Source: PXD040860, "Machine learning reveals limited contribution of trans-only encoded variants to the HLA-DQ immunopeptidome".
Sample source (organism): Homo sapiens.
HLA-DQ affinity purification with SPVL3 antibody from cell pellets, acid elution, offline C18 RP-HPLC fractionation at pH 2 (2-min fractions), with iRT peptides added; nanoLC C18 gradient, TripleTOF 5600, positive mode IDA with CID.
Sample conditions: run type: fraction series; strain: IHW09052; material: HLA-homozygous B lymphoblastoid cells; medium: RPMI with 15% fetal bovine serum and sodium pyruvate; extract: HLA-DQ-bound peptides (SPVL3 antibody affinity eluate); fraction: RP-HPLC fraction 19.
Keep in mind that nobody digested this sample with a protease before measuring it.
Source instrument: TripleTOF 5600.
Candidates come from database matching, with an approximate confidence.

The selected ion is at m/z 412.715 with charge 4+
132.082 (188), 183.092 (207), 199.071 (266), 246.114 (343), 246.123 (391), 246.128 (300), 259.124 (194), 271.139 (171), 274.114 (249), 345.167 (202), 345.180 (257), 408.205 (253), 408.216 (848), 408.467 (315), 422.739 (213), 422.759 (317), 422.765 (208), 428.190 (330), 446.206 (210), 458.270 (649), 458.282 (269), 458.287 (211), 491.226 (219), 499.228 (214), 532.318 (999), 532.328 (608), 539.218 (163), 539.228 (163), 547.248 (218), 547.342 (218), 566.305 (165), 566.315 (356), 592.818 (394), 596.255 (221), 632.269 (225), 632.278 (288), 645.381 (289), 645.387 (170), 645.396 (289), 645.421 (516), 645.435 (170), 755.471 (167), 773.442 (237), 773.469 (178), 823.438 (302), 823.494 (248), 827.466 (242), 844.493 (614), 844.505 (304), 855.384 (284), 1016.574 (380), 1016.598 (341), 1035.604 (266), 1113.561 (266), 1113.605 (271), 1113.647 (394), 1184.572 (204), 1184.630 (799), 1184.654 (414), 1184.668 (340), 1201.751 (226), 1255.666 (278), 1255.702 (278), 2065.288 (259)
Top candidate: SWTAADTAAQITQRK
Probability: 0.99
Other possibilities: n/a
Bond coverage: 9 of 14
Order not fixed by the main ion series: S1-W2, T3-A4, T12-K15
Identified fragments: 532.318 y4, 645.396 y5 +I, 773.469 y6 +Q, 844.505 y7 +A, 422.759 y7^2, 458.270 y8^2 +A, 1016.574 y9 +T, 566.305 y10^2 +D, 274.114 b2 +SW, 446.206 b4 +TA, 632.269 b6 +AD, 827.466 y7-NH3, 1113.605 y10-H2O, 1184.630 y11-H2O, 592.818 y11-H2O^2, 1255.666 y12-H2O, 428.190 b4-H2O, 499.228 b5-H2O, 246.123 a2, 408.216 p-H2O^4, 408.467 p-NH3^4, 271.139 internal AAQ